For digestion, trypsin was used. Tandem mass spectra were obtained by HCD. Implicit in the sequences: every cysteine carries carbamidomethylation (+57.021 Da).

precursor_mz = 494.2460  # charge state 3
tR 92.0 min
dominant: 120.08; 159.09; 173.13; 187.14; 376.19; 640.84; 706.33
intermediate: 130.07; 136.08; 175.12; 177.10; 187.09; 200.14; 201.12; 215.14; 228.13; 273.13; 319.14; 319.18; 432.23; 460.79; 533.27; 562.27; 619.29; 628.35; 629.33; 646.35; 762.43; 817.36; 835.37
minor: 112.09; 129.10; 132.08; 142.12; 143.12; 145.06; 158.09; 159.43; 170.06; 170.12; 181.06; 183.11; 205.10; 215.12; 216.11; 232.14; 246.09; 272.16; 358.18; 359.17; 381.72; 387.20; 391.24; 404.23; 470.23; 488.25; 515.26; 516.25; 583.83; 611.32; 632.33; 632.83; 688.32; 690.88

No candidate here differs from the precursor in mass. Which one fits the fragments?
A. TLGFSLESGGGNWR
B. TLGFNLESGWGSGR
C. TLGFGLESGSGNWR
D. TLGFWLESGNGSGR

B, which is TLGFNLESGWGSGR.

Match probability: 99%
What each peak is:
175.12	y1
232.14	y2
319.18	y3
376.19	y4
562.27	y5
619.29	y6
706.33	y7
835.37	y8
215.14	b2
272.16	b3
533.27	b5
646.35	b6
158.09	y1-17
215.12	y2-17
358.18	y4-18
359.17	y4-17
273.13	y5-17(2+)
688.32	y7-18
817.36	y8-18
515.26	b5-18
516.25	b5-17
628.35	b6-18
629.33	b6-17
187.14	a2
145.06	internal SG
177.10	internal GF-28
200.14	internal NL-28
205.10	internal GF
228.13	internal NL
319.14	internal GFN
432.23	internal LGFN
112.09	Imm-R-17
120.08	Imm-F
159.09	Imm-W